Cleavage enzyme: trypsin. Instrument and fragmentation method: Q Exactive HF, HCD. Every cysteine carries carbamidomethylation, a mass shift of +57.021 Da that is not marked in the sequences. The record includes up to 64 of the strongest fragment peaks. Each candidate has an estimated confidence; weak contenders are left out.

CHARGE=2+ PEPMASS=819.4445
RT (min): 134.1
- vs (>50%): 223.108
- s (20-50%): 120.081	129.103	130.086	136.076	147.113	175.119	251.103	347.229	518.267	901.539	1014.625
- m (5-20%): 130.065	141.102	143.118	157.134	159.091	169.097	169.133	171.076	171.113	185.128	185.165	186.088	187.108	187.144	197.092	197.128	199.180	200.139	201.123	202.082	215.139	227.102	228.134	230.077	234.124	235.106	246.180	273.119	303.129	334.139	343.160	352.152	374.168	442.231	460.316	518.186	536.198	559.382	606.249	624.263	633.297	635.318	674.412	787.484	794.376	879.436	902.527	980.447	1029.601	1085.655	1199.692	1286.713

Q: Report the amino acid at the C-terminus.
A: It is lysine (K).

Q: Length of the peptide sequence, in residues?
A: 15 residues.

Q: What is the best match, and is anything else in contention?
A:
#1 SYTSNAINIDVLTVK (prob. 99%)

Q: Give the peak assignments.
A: 147.11 -> y1; 246.18 -> y2; 347.23 -> y3; 460.32 -> y4; 559.38 -> y5; 674.41 -> y6; 787.48 -> y7; 901.54 -> y8; 1014.63 -> y9; 1085.66 -> y10; 1199.69 -> y11; 1286.71 -> y12; 251.10 -> b2; 352.15 -> b3; 624.26 -> b6; 129.10 -> y1-18; 130.09 -> y1-17; 334.14 -> b3-18; 536.20 -> b5-17; 606.25 -> b6-18; 223.11 -> a2; 157.13 -> int AI-28; 185.13 -> int AI; 186.09 -> int NA; 187.14 -> int LT-28; 197.13 -> int LT-18; 200.14 -> int IN-28; 201.12 -> int TV; 202.08 -> int SN; 215.14 -> int LT; 228.13 -> int IN; 273.12 -> int SNA; 303.13 -> int TSN; 343.16 -> int NID; 374.17 -> int TSNA; 442.23 -> int NIDV; 136.08 -> imm(Y)

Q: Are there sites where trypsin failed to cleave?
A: No site was missed.

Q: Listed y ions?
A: y1, y2, y3, y4, y5, y6, y7, y8, y9, y10, y11 and y12.